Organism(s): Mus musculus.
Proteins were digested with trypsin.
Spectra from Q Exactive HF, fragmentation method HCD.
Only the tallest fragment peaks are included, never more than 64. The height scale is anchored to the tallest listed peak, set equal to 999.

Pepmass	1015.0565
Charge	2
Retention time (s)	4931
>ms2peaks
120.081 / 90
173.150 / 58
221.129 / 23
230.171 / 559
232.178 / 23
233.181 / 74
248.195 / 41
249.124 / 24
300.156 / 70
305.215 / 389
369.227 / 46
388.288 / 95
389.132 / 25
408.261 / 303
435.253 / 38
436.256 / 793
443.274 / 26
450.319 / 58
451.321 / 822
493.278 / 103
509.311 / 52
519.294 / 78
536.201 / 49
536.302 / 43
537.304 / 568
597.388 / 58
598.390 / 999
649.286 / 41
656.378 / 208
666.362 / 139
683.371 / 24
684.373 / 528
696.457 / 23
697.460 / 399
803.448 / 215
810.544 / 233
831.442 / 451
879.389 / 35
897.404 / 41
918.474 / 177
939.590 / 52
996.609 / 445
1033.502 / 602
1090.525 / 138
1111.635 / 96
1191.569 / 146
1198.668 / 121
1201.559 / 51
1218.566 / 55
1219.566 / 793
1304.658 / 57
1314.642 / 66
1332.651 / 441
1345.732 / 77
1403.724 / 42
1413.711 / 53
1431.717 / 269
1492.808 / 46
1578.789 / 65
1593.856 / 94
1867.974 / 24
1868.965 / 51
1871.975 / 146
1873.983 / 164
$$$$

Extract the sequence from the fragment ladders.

The precursor's neutral mass is 2028.098 Da, given m/z 1015.0565 and charge 2+.

With water plus a proton (19.018) as the starting point, the y ladder from the C-terminus reads:
y1 451.321: +432.303 = K(+304.21)
y2 598.390: +147.069 = F
y3 697.460: +99.070 = V
y4 810.544: +113.084 = L/I
y5 939.590: +129.046 = E
y6 996.609: +57.019 = G
y7 1111.635: +115.026 = D
y8 1198.668: +87.033 = S
y9 1345.732: +147.064 = F
y10 1492.808: +147.076 = F
y11 1593.856: +101.048 = T
From: last y ion; to: whole peptide (MH+); difference: 435.25 = M with the terminal +304.21

Stepping through the b ions from the N-terminus, beginning from a proton (1.007):
b1 436.256: +435.249 = M with the terminal +304.21
b2 537.304: +101.048 = T
b3 684.373: +147.069 = F
b4 831.442: +147.069 = F
b5 918.474: +87.032 = S
b6 1033.502: +115.028 = D
b7 1090.525: +57.023 = G
b8 1219.566: +129.041 = E
b9 1332.651: +113.085 = L/I
b10 1431.717: +99.066 = V
b11 1578.789: +147.072 = F
Final b -> MH+ less water: 432.31 = K(+304.21)

Sequence matched: (tmtpro)-MTFFSDGELVFK(tmtpro) (theoretical mass 2028.089 Da). Note that the steps do not separate L from I.

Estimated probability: 0.99
Matched peaks: y1 451.321, y2 598.390, y3 697.460, y4 810.544, y5 939.590, y6 996.609, y7 1111.635, y8 1198.668, y9 1345.732, y10 1492.808, y11 1593.856, b1 436.256, b2 537.304, b3 684.373, b4 831.442, b5 918.474, b6 1033.502, b7 1090.525, b8 1219.566, b9 1332.651, b10 1431.717, b11 1578.789, b2-H2O 519.294, b3-H2O 666.362, b8-H2O 1201.559, b9-H2O 1314.642, b10-H2O 1413.711, a1 408.261, a2 509.311, a3 656.378, a4 803.448, a8 1191.569, a9 1304.658, a10 1403.724, TF-CO internal 221.129, TF internal 249.124, GEL internal 300.156, SDGE internal 389.132, imm. F 120.081, cleaved tag 305.215